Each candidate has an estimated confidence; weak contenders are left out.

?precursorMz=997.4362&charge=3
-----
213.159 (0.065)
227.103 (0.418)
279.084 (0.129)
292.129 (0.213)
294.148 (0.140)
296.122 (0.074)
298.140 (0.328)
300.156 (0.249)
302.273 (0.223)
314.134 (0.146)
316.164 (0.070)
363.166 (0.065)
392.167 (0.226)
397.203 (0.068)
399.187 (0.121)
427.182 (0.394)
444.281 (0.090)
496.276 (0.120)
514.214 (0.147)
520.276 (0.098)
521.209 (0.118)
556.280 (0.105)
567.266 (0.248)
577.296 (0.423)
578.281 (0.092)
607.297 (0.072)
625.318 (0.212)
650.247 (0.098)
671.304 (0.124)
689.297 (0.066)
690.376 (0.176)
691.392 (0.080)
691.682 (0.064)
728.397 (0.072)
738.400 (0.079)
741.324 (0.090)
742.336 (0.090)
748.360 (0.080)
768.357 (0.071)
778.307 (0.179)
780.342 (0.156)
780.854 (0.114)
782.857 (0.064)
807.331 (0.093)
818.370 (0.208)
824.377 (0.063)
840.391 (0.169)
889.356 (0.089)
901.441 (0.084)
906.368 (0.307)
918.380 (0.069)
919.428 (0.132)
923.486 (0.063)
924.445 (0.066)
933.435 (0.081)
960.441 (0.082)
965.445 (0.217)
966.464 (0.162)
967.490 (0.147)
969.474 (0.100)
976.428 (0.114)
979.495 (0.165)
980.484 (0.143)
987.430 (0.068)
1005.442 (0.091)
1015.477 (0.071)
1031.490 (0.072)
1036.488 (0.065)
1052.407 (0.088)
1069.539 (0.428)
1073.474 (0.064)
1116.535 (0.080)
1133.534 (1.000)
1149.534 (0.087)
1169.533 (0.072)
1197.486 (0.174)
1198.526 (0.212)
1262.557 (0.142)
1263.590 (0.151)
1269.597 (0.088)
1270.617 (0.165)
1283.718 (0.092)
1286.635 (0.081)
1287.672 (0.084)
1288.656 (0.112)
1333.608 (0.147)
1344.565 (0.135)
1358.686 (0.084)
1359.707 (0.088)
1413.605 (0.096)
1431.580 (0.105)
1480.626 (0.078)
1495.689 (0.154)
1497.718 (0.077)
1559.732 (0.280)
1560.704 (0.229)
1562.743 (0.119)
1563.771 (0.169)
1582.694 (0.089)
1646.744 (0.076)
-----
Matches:
1. MM[Oxidation]LEEQQYQFSPEAEPAFFDYVM[Oxidation]K: 65%
2. M[Oxidation]MLEEQQYQFSPEAEPAFFDYVM[Oxidation]K: 35%
Source protein: CbbX (cbbX, D1J7C8); Protein positions: 222-245; Protein's organism: Ectocarpus siliculosus; Precursor neutral mass: 2989.287 Da
Ion assignments (top candidate):
b2+ 279.084
y2+ 294.148
SPE-H2O internal 296.122
PEA internal 298.140
SPE internal 314.134
PAF internal 316.164
QFS internal 363.166
b3+ 392.167
PEAE internal 427.182
b4+ 521.209
y4+ 556.280
y9++ 567.266
b5+ 650.247
y5+ 671.304
PAFFDY internal 741.324
b6+ 778.307
y6+ 818.370
b7-NH3+ 889.356
y7-CH4SO+ 901.441
b7+ 906.368
y7+ 965.445
y8+ 1036.488
b8-NH3+ 1052.407
y9-CH4SO+ 1069.539
y9+ 1133.534
b9+ 1197.486
y10+ 1262.557
y11+ 1333.608
b10+ 1344.565
b11-H2O+ 1413.605
b11+ 1431.580
y13+ 1559.732
y14+ 1646.744

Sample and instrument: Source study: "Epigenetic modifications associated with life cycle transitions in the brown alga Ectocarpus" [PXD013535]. Taxon: Ectocarpus siliculosus. Conditions of this sample: strain: Ec32; material: histones from isolated nuclei; extract: acid-extracted histones, SDS-PAGE gel band, protease digest. enzyme=trypsin. The spectra come from Q Exactive HF-X, and fragmentation was by HCD.